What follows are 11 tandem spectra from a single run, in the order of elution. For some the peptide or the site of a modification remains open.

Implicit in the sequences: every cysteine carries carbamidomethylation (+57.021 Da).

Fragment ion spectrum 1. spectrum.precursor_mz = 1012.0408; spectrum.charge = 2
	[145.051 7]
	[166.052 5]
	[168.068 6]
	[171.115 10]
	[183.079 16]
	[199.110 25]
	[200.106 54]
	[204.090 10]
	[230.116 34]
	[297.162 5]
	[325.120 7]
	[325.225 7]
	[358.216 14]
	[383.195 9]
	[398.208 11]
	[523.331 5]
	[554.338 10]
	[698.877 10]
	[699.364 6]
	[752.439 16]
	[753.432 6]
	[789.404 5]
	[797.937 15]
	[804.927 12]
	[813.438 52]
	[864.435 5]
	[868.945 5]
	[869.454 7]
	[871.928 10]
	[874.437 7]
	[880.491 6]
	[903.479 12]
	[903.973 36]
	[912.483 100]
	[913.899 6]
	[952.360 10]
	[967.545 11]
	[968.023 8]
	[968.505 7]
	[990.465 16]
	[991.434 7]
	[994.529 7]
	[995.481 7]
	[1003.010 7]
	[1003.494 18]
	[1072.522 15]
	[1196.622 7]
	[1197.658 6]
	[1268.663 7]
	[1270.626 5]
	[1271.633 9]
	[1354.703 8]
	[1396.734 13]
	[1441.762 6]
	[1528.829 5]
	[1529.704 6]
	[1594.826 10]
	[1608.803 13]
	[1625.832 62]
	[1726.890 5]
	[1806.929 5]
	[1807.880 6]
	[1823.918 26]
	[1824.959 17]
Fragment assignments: 230.116 y2 +PN | 358.216 y3 +K | 554.338 y5 +PV | 752.439 y7 +PT | 967.545 y9 +SK | 1441.762 y14 | 1528.829 y15 +S | 1625.832 y16 +P | 813.438 y16^2 | 1726.890 y17 +T | 1823.918 y18 +P | 912.483 y18^2 | 200.106 b2 +AQ | 297.162 b3 +P | 398.208 b4 +T | 1271.633 b13 | 1608.803 y16-NH3 | 804.927 y16-NH3^2 | 1806.929 y18-NH3 | 903.479 y18-H2O^2 | 903.973 y18-NH3^2 | 183.079 b2-NH3 | 1003.010 p-H2O^2 | 1003.494 p-NH3^2 | 171.115 internal-PT-CO | 199.110 internal-PT | 325.225 internal-PVK | 383.195 internal-PTPS | 523.331 internal-PTPVK
Candidate sequences:
  AQPTPSSSATQSKPTPVKPN (90%)

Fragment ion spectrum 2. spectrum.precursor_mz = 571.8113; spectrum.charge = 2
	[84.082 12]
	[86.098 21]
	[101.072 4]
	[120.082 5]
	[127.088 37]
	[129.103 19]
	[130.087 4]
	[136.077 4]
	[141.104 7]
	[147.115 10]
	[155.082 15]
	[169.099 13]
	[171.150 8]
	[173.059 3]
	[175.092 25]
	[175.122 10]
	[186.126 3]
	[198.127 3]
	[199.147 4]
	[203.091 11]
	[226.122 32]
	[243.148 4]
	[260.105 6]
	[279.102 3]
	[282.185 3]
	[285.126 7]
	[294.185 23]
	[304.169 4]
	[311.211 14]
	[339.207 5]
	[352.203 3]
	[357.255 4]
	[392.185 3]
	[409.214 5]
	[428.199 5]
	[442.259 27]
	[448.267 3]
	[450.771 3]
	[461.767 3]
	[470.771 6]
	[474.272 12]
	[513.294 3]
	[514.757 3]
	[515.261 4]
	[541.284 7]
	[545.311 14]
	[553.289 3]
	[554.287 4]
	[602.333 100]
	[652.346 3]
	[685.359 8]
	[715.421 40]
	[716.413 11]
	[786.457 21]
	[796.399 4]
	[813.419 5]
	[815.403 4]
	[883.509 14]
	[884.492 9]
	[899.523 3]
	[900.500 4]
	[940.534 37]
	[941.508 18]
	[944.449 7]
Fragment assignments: 175.122 y1 +R | 304.169 y2 +E | 474.272 y4 +GI | 545.311 y5 +A | 602.333 y6 +G | 715.421 y7 +L | 786.457 y8 +A | 883.509 y9 +P | 442.259 y9^2 | 940.534 y10 +G | 470.771 y10^2 | 203.091 b2 +AM | 260.105 b3 +G | 428.199 b5 +PA | 541.284 b6 +L | 461.767 y10-H2O^2 | 175.092 a2 | 513.294 a6 | 127.088 internal-GP-CO | 141.104 internal-PA-CO | 155.082 internal-GP | 169.099 internal-PA | 226.122 internal-GPA | 282.185 internal-PAL | 339.207 internal-GPAL | 86.098 immonium L/I
Candidate sequences:
  AMGPALGAGIER (99%)

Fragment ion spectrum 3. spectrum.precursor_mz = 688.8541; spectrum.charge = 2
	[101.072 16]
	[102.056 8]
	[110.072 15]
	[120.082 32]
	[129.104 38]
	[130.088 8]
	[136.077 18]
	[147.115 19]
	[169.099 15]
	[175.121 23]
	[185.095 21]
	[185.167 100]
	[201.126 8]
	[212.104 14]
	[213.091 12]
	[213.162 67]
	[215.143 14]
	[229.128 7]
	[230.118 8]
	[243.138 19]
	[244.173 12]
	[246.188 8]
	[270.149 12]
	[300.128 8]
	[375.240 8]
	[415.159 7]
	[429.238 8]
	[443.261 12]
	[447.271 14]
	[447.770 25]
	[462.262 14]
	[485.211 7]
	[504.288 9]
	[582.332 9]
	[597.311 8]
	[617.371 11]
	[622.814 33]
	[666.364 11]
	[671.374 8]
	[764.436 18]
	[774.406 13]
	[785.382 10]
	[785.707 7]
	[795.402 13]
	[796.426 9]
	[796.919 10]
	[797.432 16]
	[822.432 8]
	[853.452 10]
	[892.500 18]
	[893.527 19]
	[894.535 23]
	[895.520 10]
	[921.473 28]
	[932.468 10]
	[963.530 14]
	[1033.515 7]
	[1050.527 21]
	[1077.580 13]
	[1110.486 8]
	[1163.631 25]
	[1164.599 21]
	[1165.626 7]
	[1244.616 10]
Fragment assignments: 175.121 y1 +R | 375.240 y3 +SI | 504.288 y4 +E | 617.371 y5 +L | 764.436 y6 +F | 892.500 y7 +Q | 963.530 y8 +A | 1077.580 y9 +N | 1164.599 y10 +S | 213.091 b2 +DP | 300.128 b3 +S | 485.211 b5 +NA | 622.814 y11-NH3^2 | 185.095 a2 | 101.072 immonium Q | 102.056 immonium E | 120.082 immonium F
Candidate sequences:
  DPSNAQFLESIR (99%)

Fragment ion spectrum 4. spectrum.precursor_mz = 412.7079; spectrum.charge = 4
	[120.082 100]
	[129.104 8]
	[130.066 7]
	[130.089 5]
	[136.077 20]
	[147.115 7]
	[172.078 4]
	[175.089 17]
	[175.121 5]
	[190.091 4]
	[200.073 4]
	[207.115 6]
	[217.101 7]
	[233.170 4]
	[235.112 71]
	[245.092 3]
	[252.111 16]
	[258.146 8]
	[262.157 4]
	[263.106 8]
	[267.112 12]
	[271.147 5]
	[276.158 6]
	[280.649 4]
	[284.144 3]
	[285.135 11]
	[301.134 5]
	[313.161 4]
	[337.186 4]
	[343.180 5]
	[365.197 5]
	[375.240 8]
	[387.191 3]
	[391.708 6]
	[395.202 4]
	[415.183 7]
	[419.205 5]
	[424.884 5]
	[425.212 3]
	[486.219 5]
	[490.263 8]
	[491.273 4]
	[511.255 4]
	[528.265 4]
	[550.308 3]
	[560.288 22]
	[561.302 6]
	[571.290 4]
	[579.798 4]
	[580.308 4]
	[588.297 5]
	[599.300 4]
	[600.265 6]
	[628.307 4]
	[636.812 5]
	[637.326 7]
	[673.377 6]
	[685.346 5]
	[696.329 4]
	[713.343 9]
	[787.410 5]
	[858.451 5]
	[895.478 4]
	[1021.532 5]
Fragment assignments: 147.115 y1 +K | 276.158 y2 +E | 207.115 y3^2 +H | 560.288 y4 +F | 280.649 y4^2 | 673.377 y5 +L | 337.186 y5^2 | 787.410 y6 +N | 858.451 y7 +A | 1021.532 y8 +Y | 511.255 y8^2 | 579.798 y9^2 +H | 636.812 y10^2 +N | 424.884 y10^3 | 263.106 b2 +DF | 129.104 y1-H2O | 130.089 y1-NH3 | 258.146 y2-H2O | 130.066 y2-NH3^2 | 395.202 y3-H2O | 571.290 y9-NH3^2 | 628.307 y10-NH3^2 | 245.092 b2-H2O | 235.112 a2 | 252.111 internal-NH | 267.112 internal-HE | 285.135 internal-FH | 301.134 internal-HY | 365.197 internal-INH | 528.265 internal-INHY | 120.082 immonium F | 136.077 immonium Y
Candidate sequences:
  DFINHYANLFHEK (99%)

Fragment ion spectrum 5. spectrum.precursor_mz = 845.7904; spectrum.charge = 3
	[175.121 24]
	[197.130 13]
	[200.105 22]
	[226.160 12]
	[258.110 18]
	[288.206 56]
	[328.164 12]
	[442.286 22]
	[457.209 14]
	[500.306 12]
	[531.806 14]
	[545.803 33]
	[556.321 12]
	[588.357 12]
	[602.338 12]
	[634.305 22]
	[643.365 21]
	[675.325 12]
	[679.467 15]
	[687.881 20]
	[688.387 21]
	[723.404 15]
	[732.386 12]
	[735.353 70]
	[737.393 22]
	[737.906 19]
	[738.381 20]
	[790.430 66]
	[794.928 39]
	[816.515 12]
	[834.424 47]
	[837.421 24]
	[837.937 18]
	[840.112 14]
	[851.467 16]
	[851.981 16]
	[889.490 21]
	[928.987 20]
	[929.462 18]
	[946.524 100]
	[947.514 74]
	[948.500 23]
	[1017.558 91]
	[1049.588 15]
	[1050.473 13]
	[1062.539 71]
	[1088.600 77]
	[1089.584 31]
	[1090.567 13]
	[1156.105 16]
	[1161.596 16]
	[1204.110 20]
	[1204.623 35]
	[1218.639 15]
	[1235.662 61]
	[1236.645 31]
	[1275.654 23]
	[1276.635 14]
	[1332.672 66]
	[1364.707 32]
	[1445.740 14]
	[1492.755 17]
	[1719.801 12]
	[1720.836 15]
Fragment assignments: 175.121 y1 +R | 288.206 y2 +I | 634.305 y5 +ACD | 735.353 y6 +T | 834.424 y7 +V | 947.514 y8 +L | 1062.539 y9 +D | 1161.596 y10 +V | 1218.639 y11 +G | 1275.654 y12 +G | 1332.672 y13 +G | 1445.740 y14 +I | 1719.801 y17 +GGC | 1204.110 y24^2 | 226.160 b2 +KP | 679.467 b7 | 816.515 b8 +H | 545.803 b11^2 +GGC | 602.338 b12^2 +I | 687.881 b15^2 +GGG | 794.928 b17^2 +VD | 851.467 b18^2 +L | 840.112 p-NH3^3 | 197.130 internal-PV | 688.387 b15^2 13C
Candidate sequences:
  KPVIAAVHGGCIGGGVDLVTACDIR (99%)

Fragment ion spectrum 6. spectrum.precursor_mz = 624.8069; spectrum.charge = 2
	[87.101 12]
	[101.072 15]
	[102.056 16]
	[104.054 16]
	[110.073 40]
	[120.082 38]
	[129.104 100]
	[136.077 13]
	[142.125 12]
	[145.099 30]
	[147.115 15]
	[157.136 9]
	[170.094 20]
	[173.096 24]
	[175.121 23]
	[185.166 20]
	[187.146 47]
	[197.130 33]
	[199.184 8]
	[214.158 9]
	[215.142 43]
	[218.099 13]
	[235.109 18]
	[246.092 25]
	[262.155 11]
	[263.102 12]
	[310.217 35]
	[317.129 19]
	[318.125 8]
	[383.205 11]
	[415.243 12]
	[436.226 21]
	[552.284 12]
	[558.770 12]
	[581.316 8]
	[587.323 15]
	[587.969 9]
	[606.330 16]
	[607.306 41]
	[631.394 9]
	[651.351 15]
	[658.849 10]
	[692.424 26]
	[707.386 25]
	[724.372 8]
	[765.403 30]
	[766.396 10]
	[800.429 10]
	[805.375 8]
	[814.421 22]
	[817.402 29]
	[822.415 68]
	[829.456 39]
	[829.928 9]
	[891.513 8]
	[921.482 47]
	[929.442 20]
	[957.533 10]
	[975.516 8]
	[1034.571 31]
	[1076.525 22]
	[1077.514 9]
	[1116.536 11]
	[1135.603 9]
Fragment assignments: 175.121 y1 +R | 552.284 y4 +EFT | 651.351 y5 +V | 814.421 y6 +Y | 929.442 y7 +D | 1076.525 y8 +F | 173.096 b2 +TA | 145.099 a2 | 102.056 immonium E | 120.082 immonium F | 136.077 immonium Y
Candidate sequences:
  TAFDYVEFTR (90%)

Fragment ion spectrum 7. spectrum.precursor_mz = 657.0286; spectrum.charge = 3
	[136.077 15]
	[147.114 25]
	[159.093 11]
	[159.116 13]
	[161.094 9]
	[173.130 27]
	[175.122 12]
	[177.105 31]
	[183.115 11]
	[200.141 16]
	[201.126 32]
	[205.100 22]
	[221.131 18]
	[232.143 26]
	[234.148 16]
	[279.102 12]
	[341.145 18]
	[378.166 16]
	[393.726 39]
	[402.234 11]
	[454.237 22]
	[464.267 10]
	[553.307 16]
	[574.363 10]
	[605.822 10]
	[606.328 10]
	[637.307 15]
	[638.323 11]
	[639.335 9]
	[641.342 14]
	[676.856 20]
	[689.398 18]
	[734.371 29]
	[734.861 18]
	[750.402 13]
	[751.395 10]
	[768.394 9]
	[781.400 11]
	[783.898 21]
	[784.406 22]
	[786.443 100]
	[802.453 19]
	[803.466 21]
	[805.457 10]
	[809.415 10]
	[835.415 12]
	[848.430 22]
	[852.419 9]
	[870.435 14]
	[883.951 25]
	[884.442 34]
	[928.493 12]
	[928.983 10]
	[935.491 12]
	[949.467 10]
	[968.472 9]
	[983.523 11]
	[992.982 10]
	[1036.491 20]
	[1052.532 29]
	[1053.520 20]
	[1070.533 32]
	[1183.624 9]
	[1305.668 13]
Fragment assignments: 147.114 y1 +K | 234.148 y2 +S | 574.363 y5 +QLV | 689.398 y6 +D | 786.443 y7 +P | 393.726 y7^2 | 1305.668 y12 | 928.493 y18^2 | 201.126 b2 +LS | 1070.533 b11 | 1183.624 b12 +L | 183.115 b2-H2O | 1052.532 b11-H2O | 173.130 a2 | 454.237 internal-LPDQ | 553.307 internal-PDQLV
Candidate sequences:
  LSLGGHVGFDSLPDQLVSK (90%)

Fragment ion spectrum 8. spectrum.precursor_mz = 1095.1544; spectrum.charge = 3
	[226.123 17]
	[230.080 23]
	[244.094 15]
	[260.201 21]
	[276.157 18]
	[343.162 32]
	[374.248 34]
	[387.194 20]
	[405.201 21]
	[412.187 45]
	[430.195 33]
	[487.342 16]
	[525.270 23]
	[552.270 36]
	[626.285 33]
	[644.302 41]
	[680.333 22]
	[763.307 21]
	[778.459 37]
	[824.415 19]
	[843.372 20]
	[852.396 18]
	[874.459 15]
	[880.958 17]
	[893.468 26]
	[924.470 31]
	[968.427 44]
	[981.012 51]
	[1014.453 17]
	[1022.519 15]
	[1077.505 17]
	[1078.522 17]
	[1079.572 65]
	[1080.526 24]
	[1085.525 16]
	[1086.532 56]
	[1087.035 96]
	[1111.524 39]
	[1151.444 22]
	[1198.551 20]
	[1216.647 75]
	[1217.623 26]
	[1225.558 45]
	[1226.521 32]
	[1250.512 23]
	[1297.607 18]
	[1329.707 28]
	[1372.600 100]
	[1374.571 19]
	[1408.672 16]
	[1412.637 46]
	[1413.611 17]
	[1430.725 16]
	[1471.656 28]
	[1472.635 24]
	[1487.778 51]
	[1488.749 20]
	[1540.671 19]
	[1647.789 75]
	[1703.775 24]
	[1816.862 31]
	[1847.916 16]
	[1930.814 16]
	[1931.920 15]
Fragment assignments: 276.157 y2 +EK | 405.201 y3 +E | 552.270 y4 +F | 680.333 y5 +Q | 968.427 y7 +CQ | 1372.600 y10 +FEQ | 1471.656 y11 +V | 644.302 b6 | 387.194 y3-H2O | 626.285 b6-H2O | 852.396 b8-NH3 | 1014.453 b9-H2O
Candidate sequences:
  ELDQGTPQYMENM[+15.9949]EQVFEQCQQFEEK via the M+2 peak (50%)
  ELDQGTPQYM[+15.9949]ENMEQVFEQCQQFEEK via the M+2 peak (35%)
Too few site-determining ions to place the modification firmly.

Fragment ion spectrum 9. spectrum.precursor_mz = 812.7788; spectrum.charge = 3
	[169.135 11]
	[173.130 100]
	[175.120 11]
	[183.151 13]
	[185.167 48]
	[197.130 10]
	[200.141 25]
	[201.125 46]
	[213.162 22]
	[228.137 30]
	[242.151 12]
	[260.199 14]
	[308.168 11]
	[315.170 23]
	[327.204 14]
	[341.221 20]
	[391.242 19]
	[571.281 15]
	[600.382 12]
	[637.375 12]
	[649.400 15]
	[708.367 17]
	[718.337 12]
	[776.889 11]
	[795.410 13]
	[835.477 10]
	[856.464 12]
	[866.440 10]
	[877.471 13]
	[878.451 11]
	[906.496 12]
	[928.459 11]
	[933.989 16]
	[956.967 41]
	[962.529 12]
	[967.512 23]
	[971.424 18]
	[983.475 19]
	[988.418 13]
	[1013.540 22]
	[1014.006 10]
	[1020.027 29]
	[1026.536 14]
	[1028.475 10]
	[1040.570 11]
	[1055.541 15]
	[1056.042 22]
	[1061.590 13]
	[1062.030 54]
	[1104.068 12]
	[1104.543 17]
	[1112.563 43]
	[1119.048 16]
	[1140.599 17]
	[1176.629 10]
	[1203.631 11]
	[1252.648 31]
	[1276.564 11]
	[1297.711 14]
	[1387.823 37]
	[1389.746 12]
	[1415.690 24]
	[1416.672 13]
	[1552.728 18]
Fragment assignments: 175.120 y1 +R | 649.400 y5 | 933.989 y17^2 | 1020.027 y19^2 +GD | 1055.541 y20^2 +A | 1112.563 y21^2 +N | 213.162 b2 +VI | 327.204 b3 +N | 1104.068 y21-NH3^2 | 708.367 b8-H2O | 185.167 a2 | 1056.042 y20^2 13C
Candidate sequences:
  VINAGDGVGEHPTQALLDIFTIR (65%)

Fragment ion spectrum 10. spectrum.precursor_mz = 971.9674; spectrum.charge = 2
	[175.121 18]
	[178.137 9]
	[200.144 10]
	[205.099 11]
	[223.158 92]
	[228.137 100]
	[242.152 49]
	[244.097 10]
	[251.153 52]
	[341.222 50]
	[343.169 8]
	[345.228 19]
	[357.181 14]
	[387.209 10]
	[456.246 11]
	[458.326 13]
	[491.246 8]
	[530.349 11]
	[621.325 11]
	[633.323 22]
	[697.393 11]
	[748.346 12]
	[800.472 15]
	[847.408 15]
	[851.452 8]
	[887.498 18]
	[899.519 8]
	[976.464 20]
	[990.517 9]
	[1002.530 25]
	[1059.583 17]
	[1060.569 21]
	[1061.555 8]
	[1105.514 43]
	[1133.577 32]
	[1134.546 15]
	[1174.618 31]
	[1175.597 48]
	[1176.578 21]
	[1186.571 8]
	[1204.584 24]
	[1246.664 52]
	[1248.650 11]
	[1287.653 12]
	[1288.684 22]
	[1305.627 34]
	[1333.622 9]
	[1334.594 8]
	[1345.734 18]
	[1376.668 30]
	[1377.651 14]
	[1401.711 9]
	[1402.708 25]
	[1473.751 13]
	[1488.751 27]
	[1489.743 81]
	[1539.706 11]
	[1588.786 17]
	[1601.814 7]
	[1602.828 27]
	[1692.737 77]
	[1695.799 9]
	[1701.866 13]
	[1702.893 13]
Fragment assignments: 175.121 y1 +R | 621.325 y5 | 1333.622 y10 | 251.153 b2 +HI | 223.158 a2
Candidate sequences:
  HIPFDFYLCEMAFPR (60%)

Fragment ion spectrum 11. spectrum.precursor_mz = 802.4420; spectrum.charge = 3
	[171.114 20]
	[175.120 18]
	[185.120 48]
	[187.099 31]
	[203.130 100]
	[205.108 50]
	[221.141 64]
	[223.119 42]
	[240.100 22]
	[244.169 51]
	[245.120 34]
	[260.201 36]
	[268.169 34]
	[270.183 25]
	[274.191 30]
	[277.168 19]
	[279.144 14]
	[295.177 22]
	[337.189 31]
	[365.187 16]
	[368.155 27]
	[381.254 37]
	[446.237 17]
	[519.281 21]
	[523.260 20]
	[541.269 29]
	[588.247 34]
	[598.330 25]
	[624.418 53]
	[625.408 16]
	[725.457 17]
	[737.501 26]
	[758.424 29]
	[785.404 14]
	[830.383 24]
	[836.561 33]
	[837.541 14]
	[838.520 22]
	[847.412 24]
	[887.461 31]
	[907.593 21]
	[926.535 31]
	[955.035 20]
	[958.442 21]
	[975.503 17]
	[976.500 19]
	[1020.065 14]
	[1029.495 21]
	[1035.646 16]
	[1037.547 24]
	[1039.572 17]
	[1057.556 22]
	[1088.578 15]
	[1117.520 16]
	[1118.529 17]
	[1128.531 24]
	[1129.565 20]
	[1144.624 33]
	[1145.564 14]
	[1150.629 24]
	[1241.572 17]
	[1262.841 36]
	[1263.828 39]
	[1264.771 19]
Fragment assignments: 244.169 y2 +PK | 624.418 y6 | 737.501 y7 +L | 836.561 y8 +V | 907.593 y9 +A | 1035.646 y10 +Q | 541.269 b6 | 1128.531 b11 | 1241.572 b12 +L | 365.187 b4-H2O | 523.260 b6-H2O
Candidate sequences:
  EGPVASPPFMDLEQAVLPAVIPK (90%)

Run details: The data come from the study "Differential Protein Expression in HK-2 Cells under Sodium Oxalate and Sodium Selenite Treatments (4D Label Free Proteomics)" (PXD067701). This one is from Homo sapiens. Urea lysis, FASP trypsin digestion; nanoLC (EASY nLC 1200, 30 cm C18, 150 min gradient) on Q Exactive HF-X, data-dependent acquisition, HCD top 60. Conditions of this sample: strain: HK-2; material: cells. Cleaved with trypsin. MS2 fragmentation method: HCD.